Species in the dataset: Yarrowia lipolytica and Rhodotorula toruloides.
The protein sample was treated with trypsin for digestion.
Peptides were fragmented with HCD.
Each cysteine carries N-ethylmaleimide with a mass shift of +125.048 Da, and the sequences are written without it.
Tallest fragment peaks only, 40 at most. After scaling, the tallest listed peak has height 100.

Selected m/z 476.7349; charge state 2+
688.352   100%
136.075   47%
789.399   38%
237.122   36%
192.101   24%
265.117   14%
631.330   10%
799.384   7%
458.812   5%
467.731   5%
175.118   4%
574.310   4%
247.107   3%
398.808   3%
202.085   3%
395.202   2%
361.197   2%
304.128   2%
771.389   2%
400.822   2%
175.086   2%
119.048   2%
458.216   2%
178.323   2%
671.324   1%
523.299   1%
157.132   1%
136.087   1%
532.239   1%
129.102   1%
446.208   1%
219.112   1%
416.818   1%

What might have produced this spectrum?
YTGGVNWR
Chance of being right: 0.99

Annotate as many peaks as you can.
y6+ at 688.35, Imm-Y at 136.08, y7+ at 789.40, a2+ at 237.12, b2+ at 265.12, y5+ at 631.33, parent-H2O++ at 467.73, y1+ at 175.12, y4+ at 574.31, b2-H2O+ at 247.11, y7++ at 395.20, y2+ at 361.20, b3-H2O+ at 304.13, y7-H2O+ at 771.39, y3-NH3+ at 458.22, y6-NH3+ at 671.32